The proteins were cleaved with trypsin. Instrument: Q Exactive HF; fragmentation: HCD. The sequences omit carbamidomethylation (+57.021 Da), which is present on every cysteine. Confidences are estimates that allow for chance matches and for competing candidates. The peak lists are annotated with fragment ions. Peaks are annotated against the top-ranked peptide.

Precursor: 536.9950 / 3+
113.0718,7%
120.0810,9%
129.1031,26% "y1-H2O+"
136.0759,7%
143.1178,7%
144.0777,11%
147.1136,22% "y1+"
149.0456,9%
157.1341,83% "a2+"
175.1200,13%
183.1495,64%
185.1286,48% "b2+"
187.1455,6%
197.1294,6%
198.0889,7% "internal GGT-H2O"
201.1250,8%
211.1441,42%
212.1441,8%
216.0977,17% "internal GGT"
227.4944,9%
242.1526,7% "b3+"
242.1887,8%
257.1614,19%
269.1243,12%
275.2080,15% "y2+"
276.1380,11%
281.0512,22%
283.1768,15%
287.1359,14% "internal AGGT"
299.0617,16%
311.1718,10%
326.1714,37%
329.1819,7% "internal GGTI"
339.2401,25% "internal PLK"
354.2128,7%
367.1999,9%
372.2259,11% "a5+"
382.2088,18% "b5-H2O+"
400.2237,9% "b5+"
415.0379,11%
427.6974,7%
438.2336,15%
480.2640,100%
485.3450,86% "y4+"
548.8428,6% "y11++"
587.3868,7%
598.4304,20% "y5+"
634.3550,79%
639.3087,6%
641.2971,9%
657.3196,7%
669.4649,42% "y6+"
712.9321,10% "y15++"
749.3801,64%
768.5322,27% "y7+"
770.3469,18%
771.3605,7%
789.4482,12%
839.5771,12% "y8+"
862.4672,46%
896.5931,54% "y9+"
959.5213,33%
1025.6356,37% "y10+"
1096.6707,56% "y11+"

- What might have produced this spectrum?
  LAGGTIAEGAVALPLKK
Match probability: 99%

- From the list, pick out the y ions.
  y1, y2, y4, y5, y6, y7, y8, y9, y10, y11 and y15.

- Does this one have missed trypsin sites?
  Yes; the enzyme missed 1, after K16.

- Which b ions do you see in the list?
  b2, b3 and b5.